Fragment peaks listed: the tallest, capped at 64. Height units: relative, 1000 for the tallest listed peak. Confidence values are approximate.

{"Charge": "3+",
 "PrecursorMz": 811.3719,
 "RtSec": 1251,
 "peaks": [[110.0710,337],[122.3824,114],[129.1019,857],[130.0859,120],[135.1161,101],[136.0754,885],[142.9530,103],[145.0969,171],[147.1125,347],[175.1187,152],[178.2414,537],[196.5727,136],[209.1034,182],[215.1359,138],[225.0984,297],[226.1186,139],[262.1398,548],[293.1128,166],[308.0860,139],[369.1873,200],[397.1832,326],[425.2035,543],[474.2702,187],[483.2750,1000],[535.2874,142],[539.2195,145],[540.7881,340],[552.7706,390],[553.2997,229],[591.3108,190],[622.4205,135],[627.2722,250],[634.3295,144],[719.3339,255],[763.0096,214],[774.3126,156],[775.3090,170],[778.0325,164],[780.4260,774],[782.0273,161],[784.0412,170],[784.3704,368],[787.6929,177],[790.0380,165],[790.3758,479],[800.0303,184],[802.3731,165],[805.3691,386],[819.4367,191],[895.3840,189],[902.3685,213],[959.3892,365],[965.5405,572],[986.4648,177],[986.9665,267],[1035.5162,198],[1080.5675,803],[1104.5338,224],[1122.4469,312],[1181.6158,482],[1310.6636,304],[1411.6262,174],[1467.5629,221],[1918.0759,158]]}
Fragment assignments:
| m/z | ion |
|---|---|
| 147.11 | y1 |
| 262.14 | y2 |
| 425.20 | y3 |
| 553.30 | y4 |
| 780.43 | y7 |
| 965.54 | y9 |
| 483.28 | y9²⁺ |
| 1080.57 | y10 |
| 540.79 | y10²⁺ |
| 1181.62 | y11 |
| 591.31 | y11²⁺ |
| 1310.66 | y12 |
| 787.69 | y21³⁺ |
| 397.18 | b4 |
| 627.27 | b6 |
| 774.31 | b7 |
| 902.37 | b8 |
| 959.39 | b9 |
| 1122.45 | b10 |
| 1467.56 | b13 |
| 129.10 | y1-H2O |
| 130.09 | y1-NH3 |
| 535.29 | y4-H2O |
| 474.27 | y9-H2O²⁺ |
| 145.10 | a2 |
| 369.19 | a4 |
| 790.04 | precursor-CH4SO³⁺ |
| 805.37 | precursor-H2O³⁺ |
| 225.10 | int. SH |
| 293.11 | int. YE |
| 110.07 | H immonium |
| 136.08 | Y immonium |
Match: ATSHTEM[+15.9949]QGYETDGKGGIKYDK, probability 99%
Modified residues: oxidation on M7
Chemical formula: C102H158N28O39S
Calculated monoisotopic mass: 2431.0962 Da
Precursor error: -0.9 ppm
Explained intensity: 65%
Backbone bonds with an ion: 15 of 21
Protein match: PorT family protein (CTI18_05610, A0A2G8IBC9)
Organism: Prevotella intermedia
Observed mass: 2431.094 Da
Stretches of unproven order: T2-H4, T5-E6, G14-K15, G16-I18

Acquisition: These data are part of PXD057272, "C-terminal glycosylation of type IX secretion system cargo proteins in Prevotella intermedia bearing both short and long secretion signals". The sample was prepared from Prevotella intermedia ATCC 25611 = DSM 20706. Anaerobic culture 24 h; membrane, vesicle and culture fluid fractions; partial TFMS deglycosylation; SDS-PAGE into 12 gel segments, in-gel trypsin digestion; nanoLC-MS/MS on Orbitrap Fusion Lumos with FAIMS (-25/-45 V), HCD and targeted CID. Experimental condition: strain: ATCC 25611; medium: brain-heart infusion and tryptic soy broth with hemin, vitamin K and cysteine; time: 24 h growth. Protease for the digest: trypsin. Measured on Orbitrap Fusion Lumos.